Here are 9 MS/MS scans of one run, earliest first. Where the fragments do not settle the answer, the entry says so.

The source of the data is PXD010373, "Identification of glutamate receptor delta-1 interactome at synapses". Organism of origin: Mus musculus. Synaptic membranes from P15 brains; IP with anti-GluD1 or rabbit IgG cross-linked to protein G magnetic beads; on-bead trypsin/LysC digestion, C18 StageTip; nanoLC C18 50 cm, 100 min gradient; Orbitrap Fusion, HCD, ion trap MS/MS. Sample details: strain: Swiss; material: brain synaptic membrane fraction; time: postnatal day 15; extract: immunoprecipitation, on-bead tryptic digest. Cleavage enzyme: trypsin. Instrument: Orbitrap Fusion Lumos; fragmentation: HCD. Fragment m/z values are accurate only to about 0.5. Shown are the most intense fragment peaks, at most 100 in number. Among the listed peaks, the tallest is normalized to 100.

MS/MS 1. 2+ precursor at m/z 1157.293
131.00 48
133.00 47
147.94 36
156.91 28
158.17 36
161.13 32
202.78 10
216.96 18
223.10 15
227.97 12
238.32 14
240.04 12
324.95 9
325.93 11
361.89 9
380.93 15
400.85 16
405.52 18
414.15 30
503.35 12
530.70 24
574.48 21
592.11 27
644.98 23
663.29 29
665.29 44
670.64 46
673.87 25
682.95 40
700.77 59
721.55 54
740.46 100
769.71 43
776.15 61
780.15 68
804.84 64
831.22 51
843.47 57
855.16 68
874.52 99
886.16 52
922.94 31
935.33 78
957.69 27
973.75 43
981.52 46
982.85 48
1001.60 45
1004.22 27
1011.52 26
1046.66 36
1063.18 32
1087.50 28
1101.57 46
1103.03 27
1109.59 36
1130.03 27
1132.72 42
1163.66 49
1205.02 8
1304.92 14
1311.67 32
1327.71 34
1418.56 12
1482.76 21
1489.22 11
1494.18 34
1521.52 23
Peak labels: none made
Candidates: none found
Measured neutral mass: 2312.571 Da

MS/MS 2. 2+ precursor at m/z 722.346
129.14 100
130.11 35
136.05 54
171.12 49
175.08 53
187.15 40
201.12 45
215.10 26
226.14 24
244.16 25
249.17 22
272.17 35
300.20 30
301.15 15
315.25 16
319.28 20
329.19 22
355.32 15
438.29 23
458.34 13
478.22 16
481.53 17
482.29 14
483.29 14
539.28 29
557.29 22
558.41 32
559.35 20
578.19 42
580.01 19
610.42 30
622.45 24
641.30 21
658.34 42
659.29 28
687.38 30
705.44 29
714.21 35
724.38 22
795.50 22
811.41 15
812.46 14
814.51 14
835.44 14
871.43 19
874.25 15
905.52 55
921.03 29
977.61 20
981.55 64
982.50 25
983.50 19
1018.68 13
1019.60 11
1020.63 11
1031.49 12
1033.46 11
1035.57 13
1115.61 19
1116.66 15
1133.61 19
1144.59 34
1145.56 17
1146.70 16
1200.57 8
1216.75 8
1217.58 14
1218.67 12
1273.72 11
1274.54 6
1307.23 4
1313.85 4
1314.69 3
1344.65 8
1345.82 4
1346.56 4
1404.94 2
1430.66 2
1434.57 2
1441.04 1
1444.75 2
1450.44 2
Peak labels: y1 +R = 175.08, y3 +GS = 319.28, y4 +Y = 482.29, y5 +G = 539.28, y10 = 981.55, y11 +Y = 1144.59, y12 +E = 1273.72, y13 +A = 1344.65, b2 +VA = 171.12, b3 +E = 300.20, b9 = 905.52, y2-H2O = 244.16, a3 = 272.17, p-NH3++ = 714.21, imm(Y) = 136.05, y10 13C = 982.50, y11 13C = 1145.56, y12 13C = 1274.54, y13 13C = 1345.82
Candidates:
  VAEYGGNTLGYGSR, 0.80
  other, 0.20
Measured neutral mass: 1442.677 Da

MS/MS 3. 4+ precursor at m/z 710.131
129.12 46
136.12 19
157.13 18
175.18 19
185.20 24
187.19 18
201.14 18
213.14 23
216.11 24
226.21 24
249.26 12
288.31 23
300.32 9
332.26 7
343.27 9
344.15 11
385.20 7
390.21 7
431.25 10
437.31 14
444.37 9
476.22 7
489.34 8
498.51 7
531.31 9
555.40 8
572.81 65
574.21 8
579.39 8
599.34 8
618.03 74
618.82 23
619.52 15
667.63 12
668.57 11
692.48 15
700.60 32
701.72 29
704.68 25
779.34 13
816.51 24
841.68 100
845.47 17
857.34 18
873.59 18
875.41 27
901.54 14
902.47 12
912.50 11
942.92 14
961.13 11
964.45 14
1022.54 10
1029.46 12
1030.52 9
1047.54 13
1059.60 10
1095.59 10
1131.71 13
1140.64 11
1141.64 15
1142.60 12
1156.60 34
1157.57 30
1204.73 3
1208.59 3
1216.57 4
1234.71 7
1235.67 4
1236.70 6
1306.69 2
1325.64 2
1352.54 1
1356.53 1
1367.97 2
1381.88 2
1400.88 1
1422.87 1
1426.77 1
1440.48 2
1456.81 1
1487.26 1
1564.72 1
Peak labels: y1 +R = 175.18, y3 +AP = 343.27, y4 +T = 444.37, y5 +S = 531.31, y8 +PWS = 901.54, y10 +AS = 1059.60, y11 +P = 1156.60, y13 +PK = 1381.88, y20++ = 1029.46, b2 +NT = 216.11, b14 = 1456.81, b16++ +PK = 841.68, y1-H2O = 157.13, b13-NH3 = 1325.64, y11 13C = 1157.57
Candidates:
  NTTPLPRPPPGLTNPKPASPWSSTAPR, 0.90
Calculated mass: 2836.4984 Da
From protein: Tnrc6b protein (Tnrc6b, Q1LZM4)
Residues: 696-722
Measured neutral mass: 2836.495 Da

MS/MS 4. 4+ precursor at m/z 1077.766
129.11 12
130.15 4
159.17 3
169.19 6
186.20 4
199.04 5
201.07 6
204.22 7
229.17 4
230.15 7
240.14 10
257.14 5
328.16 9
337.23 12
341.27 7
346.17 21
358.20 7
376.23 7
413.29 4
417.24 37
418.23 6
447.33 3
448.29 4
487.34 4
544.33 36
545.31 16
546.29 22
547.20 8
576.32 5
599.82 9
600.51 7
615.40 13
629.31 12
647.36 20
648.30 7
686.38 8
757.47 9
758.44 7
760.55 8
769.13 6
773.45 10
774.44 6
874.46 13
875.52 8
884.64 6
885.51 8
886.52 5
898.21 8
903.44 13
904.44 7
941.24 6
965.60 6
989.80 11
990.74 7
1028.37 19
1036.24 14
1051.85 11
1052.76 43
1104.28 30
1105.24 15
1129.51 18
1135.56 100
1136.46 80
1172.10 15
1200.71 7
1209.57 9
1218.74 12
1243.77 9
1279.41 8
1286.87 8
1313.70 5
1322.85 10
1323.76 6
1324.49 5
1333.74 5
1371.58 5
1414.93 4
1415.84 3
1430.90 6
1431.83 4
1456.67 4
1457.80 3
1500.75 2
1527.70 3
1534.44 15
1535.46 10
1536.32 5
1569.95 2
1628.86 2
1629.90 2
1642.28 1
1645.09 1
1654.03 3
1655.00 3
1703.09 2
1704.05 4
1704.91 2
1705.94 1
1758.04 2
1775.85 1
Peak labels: none made
Candidates: unidentified
Measured neutral mass: 4307.035 Da

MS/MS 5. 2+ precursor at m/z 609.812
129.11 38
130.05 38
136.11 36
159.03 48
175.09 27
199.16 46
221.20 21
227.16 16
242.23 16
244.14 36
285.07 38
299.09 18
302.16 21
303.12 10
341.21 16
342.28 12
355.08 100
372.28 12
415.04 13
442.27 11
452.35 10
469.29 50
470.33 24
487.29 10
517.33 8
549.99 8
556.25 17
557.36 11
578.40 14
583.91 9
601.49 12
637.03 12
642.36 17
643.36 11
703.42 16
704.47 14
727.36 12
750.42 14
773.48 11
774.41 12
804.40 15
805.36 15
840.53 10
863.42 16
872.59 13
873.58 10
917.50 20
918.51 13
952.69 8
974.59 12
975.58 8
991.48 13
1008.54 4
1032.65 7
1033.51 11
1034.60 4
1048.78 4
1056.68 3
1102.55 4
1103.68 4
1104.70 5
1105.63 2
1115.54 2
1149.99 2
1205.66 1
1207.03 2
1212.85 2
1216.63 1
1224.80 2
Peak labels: y3 +PQK = 372.28, y4 +P = 469.29, y5 +S = 556.25, y6 +F = 703.42, y7 +T = 804.40, y8 +L = 917.50, y9 +D = 1032.65, b2 +WD = 302.16, b6 = 750.42, y1-H2O = 129.11, y4-NH3 = 452.35, y8 13C = 918.51
Candidates:
  WDLTFSPPQK, 0.95
Calculated mass: 1217.6081 Da
From protein: Junctophilin-3 (Jph3, Q9ET77)
Residues: 689-698
Measured neutral mass: 1217.609 Da

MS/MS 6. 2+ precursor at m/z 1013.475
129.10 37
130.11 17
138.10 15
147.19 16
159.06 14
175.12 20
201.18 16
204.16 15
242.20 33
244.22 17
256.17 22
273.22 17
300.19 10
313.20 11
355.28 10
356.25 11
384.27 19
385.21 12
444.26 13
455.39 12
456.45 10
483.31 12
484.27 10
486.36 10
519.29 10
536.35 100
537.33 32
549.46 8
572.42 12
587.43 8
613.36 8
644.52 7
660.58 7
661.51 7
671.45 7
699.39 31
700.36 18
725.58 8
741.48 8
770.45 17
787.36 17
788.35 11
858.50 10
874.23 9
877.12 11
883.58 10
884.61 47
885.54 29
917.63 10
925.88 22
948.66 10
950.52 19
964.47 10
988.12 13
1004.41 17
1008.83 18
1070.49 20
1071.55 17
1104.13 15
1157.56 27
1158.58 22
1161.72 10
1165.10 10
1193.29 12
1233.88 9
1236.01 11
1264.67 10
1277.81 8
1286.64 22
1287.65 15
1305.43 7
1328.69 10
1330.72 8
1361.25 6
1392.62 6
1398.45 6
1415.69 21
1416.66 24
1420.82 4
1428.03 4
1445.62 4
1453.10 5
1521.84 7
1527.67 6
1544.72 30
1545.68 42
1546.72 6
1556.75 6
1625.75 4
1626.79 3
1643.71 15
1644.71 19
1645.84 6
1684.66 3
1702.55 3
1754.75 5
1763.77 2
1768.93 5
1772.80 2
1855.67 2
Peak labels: none made
Candidates: no reliable match
Measured neutral mass: 2024.935 Da

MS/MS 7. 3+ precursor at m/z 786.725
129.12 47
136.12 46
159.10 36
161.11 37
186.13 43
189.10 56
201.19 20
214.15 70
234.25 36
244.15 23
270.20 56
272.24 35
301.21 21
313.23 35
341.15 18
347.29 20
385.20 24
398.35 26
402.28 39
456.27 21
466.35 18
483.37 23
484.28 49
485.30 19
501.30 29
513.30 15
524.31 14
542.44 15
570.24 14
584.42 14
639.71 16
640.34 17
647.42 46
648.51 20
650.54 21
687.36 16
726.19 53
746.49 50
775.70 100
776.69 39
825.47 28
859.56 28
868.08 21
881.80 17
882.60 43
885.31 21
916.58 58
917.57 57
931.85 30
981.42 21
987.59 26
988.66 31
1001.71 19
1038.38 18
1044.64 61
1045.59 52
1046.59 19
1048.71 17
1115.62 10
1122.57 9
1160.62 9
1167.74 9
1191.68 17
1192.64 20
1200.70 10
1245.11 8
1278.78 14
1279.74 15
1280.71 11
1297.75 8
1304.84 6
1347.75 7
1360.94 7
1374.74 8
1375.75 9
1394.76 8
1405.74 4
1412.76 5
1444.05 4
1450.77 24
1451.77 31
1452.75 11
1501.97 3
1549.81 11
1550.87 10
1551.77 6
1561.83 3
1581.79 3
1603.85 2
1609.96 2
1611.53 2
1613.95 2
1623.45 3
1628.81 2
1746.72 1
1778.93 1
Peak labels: none made
Candidates: unassigned
Measured neutral mass: 2357.153 Da

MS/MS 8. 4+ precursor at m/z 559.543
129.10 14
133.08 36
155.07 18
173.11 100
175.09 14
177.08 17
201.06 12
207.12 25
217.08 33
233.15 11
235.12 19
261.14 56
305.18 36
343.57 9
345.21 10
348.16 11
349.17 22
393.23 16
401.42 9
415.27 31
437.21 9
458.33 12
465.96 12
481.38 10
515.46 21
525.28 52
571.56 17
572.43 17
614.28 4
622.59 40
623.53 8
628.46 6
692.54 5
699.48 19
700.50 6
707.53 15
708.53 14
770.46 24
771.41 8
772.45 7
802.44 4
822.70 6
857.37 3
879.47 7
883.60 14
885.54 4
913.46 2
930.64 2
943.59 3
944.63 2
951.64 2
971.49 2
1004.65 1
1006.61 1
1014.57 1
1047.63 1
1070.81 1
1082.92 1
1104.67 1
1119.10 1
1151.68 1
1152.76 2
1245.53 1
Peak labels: y1 +R = 175.09, y6++ = 401.42, y7 +E = 930.64, y8++ +V = 515.46, y10++ +TI = 622.59, y10+++ = 415.27, y12++ +GI = 707.53, y14++ +TE = 822.70, b2 +MT = 233.15, b3 +D = 348.16
Candidates:
  MTDIMTEGITIVEDINKRR, 0.98
Calculated mass: 2234.1399 Da
From protein: Syntaxin-binding protein 1 (Stxbp1, O08599)
Residues: 47-65
Measured neutral mass: 2234.143 Da

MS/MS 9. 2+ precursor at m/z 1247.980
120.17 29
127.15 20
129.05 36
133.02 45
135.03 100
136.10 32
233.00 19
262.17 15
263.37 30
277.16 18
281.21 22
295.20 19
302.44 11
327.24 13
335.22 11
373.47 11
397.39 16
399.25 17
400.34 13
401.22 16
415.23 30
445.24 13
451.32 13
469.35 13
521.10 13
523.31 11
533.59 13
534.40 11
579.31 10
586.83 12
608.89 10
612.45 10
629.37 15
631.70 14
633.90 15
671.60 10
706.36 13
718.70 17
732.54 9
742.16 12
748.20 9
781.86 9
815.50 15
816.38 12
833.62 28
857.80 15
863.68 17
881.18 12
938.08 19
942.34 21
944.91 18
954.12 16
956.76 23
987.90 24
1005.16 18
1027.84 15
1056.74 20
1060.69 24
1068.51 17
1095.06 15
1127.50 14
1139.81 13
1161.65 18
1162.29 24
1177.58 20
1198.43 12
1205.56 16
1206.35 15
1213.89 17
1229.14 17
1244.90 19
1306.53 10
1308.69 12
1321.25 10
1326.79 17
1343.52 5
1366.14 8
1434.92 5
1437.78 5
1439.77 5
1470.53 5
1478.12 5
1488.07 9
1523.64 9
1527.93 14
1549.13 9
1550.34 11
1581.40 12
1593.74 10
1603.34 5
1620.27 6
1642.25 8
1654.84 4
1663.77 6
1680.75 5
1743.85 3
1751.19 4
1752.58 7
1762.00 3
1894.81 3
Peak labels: none made
Candidates: unidentified
Measured neutral mass: 2493.945 Da